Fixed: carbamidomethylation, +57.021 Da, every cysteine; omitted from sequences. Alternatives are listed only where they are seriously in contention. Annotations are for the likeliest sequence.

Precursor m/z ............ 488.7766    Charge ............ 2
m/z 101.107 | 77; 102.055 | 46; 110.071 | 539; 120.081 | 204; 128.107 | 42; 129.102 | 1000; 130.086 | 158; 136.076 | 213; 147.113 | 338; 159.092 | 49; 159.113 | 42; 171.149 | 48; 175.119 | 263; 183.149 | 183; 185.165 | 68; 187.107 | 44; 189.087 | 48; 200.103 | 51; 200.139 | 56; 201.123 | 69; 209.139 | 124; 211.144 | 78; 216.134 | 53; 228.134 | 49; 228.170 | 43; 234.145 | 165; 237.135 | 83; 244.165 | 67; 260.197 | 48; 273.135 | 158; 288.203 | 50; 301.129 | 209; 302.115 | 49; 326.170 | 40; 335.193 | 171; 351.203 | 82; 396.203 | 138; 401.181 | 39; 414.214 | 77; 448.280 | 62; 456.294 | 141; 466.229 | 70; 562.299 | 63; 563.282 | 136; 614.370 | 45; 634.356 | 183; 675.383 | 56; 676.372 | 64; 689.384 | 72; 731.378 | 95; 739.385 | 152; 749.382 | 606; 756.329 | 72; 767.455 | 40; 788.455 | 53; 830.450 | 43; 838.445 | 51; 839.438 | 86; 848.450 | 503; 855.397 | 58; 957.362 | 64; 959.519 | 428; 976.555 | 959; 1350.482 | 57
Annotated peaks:
147.113 y1 +K
234.145 y2 +S
335.193 y3 +T
448.280 y4 +L
634.356 y5 +W
749.382 y6 +D
848.450 y7 +V
228.170 b2 +KV
129.102 y1-H2O
130.086 y1-NH3
216.134 y2-H2O
731.378 y6-H2O
211.144 b2-NH3
326.170 b3-NH3
101.107 a1
401.181 int. VDW
159.092 Imm-W
Hits:
  KVDWLTSK	99%
Modifications: none
Elemental formula: C45H73N11O13
Monoisotopic mass: 975.5389 Da
Error: -0.3 ppm
Cleavages seen: 7 of 7
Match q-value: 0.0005
Residues the ladder does not order: none

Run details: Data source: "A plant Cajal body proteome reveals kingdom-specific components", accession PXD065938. Sample organism: Nicotiana benthamiana. The sample: material: leaf nuclear fractions and isolated Cajal bodies; extract: fluorescence-activated sorted nuclei and particles, crosslink reversed; method: label-free, Orbitrap Exploris 480, top20 HCD; pooled peak list. Protein cleavage by trypsin. Fragment m/z values are singly charged equivalents where a charge could be assigned, and as recorded otherwise.